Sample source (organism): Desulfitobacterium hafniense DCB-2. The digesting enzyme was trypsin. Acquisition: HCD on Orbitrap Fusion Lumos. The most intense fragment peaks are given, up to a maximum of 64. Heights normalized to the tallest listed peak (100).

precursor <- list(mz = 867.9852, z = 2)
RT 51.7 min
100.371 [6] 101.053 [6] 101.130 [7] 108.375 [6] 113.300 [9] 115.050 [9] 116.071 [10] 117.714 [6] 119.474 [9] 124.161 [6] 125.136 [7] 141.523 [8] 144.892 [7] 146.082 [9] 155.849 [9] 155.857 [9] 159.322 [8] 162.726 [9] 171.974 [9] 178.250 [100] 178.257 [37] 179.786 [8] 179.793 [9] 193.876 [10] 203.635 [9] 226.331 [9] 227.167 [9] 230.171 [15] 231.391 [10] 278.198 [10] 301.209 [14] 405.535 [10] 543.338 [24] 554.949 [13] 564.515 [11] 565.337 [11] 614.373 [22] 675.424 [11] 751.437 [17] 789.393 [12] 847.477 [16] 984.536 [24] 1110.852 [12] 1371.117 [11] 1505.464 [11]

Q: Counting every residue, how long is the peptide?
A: Peptide length = 12 residues.

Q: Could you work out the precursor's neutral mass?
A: From (m/z − 1.00728) × 2 we get 1733.956 Da.

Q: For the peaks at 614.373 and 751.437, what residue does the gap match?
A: A residue mass of 137.059, that of histidine (H), matches the observed gap of 137.064.

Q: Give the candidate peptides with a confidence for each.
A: (tmt)-AIEAHHGDVEAK(tmt), 99%

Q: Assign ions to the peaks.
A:
cleaved tag	230.171
b_1	301.209
b_3	543.338
b_4	614.373
y_4	675.424
b_5	751.437
y_6	847.477
y_7	984.536

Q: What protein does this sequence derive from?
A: Ribonuclease Y (rny, Q24W62), residues 406 to 417.

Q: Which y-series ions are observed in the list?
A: y4, y6 and y7.

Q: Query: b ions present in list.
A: b1, b3, b4 and b5.

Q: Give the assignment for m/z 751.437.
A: m/z 751.437 is b_5: the first 5 residues (AIEAH), charge 1+.